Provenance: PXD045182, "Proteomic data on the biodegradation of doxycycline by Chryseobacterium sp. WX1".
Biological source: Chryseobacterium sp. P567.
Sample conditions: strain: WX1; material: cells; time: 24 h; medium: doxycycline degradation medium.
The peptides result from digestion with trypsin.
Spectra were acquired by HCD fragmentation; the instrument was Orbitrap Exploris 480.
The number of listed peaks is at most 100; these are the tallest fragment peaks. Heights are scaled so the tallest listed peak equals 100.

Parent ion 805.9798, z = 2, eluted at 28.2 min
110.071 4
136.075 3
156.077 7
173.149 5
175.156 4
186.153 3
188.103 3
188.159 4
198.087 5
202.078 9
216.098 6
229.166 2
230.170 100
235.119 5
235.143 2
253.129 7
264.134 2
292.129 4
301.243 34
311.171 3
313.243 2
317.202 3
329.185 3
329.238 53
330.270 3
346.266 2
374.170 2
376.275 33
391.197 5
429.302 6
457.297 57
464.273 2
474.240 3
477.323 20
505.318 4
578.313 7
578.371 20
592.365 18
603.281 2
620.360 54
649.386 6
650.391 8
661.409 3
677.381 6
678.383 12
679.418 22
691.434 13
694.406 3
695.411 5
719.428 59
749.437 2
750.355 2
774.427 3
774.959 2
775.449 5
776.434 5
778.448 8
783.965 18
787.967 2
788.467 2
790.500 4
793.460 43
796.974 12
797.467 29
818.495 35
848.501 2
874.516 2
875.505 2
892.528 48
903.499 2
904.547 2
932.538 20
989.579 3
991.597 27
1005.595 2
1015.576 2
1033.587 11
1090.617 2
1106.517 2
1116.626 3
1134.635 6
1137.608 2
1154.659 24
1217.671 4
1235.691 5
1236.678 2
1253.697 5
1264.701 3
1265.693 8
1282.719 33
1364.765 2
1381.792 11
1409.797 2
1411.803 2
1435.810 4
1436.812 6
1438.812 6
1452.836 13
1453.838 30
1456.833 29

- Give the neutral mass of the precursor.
  Using (m/z − 1.00728) × 2, the mass is 1609.945 Da.

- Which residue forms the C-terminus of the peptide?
  Lysine, symbol K.

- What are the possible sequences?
  [TMT6plex]-VQYVVNTTTK[TMT6plex] (0.99)

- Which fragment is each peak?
  376.275 (y1); 477.323 (y2); 578.371 (y3); 679.418 (y4); 793.460 (y5); 892.528 (y6); 991.597 (y7); 1154.659 (y8); 1282.719 (y9); 329.238 (b1); 457.297 (b2); 620.360 (b3); 719.428 (b4); 818.495 (b5); 932.538 (b6); 1033.587 (b7); 1134.635 (b8); 1235.691 (b9); 661.409 (y4-H2O); 775.449 (y5-H2O); 776.434 (y5-NH3); 874.516 (y6-H2O); 875.505 (y6-NH3); 1264.701 (y9-H2O); 1265.693 (y9-NH3); 1015.576 (b7-H2O); 1116.626 (b8-H2O); 1217.671 (b9-H2O); 301.243 (a1); 429.302 (a2); 592.365 (a3); 691.434 (a4); 790.500 (a5); 904.547 (a6); 1005.595 (a7); 796.974 (precursor-H2O 2+); 797.467 (precursor-NH3 2+); 188.103 (internal NT-CO); 198.087 (internal NT-H2O); 216.098 (internal NT); 264.134 (internal QY-CO); 292.129 (internal QY); 391.197 (internal QYV); 136.075 (Y immonium); 230.170 (intact tag)

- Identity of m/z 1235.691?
  You are looking at b9 at m/z 1235.691, which corresponds to the first 9 residues (VQYVVNTTT), charge 1+.

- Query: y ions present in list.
  y1, y2, y3, y4, y5, y6, y7, y8 and y9.